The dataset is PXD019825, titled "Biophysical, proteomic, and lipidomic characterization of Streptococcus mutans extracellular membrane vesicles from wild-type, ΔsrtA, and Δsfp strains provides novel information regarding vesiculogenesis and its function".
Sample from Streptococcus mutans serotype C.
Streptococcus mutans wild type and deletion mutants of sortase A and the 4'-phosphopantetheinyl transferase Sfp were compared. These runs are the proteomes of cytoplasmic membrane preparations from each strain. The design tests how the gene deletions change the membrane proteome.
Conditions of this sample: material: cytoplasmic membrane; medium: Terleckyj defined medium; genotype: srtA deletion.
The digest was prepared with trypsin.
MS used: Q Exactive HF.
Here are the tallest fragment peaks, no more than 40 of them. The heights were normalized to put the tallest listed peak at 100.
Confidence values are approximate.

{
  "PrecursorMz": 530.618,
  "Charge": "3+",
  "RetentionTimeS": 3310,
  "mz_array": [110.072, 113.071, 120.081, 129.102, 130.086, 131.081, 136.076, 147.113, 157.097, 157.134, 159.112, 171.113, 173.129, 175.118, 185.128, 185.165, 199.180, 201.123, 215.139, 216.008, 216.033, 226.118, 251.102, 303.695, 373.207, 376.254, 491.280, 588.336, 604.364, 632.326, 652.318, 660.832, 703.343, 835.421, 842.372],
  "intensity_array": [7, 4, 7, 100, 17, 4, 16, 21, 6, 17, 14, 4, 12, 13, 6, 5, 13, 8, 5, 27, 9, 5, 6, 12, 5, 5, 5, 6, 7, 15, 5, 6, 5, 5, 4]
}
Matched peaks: 129.102 = a2, 130.086 = y1-NH3, 147.113 = y1, 157.097 = b2, 171.113 = internal LG, 376.254 = y3, 491.280 = y4, 604.364 = y5, 632.326 = y11 2+, 652.318 = y12-NH3 2+, 660.832 = y12 2+
Peptide: GVLGPGNMM(ox)LIDTKK
Conf.: tentative
Not ruled out: GVLGPGNM(ox)MLIDTKK (tentative)
Localization is not certain.
Source protein: Glutamate synthase large subunit (gltB, A0AAX1K0V6)
Species: Streptococcus mutans
Measured neutral mass: 1588.832 Da